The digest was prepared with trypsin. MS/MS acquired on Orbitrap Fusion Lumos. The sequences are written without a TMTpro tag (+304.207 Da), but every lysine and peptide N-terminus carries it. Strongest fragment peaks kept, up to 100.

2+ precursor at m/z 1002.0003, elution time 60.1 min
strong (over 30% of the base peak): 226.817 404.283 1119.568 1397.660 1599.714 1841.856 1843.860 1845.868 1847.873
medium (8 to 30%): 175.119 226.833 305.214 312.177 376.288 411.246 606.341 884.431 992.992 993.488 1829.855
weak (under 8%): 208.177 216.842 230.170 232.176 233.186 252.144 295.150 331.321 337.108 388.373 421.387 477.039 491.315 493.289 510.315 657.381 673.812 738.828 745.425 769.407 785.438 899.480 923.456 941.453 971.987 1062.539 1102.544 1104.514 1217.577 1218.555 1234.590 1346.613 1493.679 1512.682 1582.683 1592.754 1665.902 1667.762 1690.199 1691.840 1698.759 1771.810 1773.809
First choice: VSDYDGYNQFVVHR [very strong, 99%]
Modifications: only the fixed ones
Molecular formula: C84[13C]7H132N22[15N]2O27
Error: -0.4 ppm
Intensity explained: 59%
Bonds covered: 13 of 13
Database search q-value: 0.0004
Order not shown by the fragments: none
Labelled peaks: 175.12 -> y1 | 312.18 -> y2 | 411.25 -> y3 | 510.32 -> y4 | 657.38 -> y5 | 785.44 -> y6 | 899.48 -> y7 | 1062.54 -> y8 | 1119.57 -> y9 | 1234.59 -> y10 | 1397.66 -> y11 | 1512.68 -> y12 | 1599.71 -> y13 | 404.28 -> b1 | 491.32 -> b2 | 606.34 -> b3 | 769.41 -> b4 | 884.43 -> b5 | 941.45 -> b6 | 1104.51 -> b7 | 1218.56 -> b8 | 1346.61 -> b9 | 1493.68 -> b10 | 1592.75 -> b11 | 295.15 -> y2-NH3 | 493.29 -> y4-NH3 | 1102.54 -> y9-NH3 | 1217.58 -> y10-NH3 | 1582.68 -> y13-NH3 | 376.29 -> a1 | 992.99 -> precursor-H2O(2+) | 993.49 -> precursor-NH3(2+) | 305.21 -> cleaved tag